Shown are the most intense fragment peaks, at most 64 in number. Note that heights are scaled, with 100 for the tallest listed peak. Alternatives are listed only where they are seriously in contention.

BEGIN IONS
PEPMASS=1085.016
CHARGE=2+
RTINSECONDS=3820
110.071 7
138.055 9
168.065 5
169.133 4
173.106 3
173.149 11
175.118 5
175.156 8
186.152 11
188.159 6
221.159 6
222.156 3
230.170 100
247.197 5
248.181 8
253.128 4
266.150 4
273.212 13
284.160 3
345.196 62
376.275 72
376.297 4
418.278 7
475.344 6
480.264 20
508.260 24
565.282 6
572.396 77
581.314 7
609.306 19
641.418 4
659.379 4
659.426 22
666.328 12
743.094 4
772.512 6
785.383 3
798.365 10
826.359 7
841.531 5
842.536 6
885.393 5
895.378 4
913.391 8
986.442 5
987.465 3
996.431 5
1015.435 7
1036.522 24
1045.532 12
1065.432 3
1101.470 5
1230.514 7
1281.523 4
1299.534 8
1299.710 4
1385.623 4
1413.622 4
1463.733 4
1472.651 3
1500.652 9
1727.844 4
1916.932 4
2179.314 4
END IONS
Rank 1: (tmt)-DYTGC(cam)STSES(ph)LSPVK(tmt)
Assignment confidence: confident
Elemental formula: C83[13C]8H148N19[15N]2O35PS | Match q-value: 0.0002 | From protein: Myelin protein zero-like protein 1 (MPZL1, O95297) | Protein positions: 199-213 | Protein's organism: Homo sapiens | Order not shown by the fragments: T7-S8
Assigned peaks: 230.170 is whole tag, 266.150 is int SPV-H2O, 284.160 is int SPV, 345.196 is b1, 376.275 is y1, 475.344 is y2, 480.264 is a2, 508.260 is b2, 572.396 is y3, 581.314 is a3, 609.306 is b3, 641.418 is y4-H2O, 659.426 is y4, 666.328 is b4, 772.512 is y5, 798.365 is a5, 826.359 is b5, 841.531 is y6-H3PO4, 885.393 is a6, 895.378 is b6-H2O, 913.391 is b6, 996.431 is b7-H2O, 1101.470 is b8, 1230.514 is b9, 1299.534 is b10-H3PO4

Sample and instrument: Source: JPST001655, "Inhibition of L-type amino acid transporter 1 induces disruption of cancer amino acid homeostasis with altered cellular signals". Sampled organism(s): Homo sapiens. Phosphoproteomics of three human biliary tract cancer cell lines treated briefly with the LAT1 inhibitor JPH203 versus untreated controls. Cells were treated for 15 or 30 minutes to find immediate phosphorylation signaling changes. Digestion was done with trypsin. Source instrument: Q Exactive.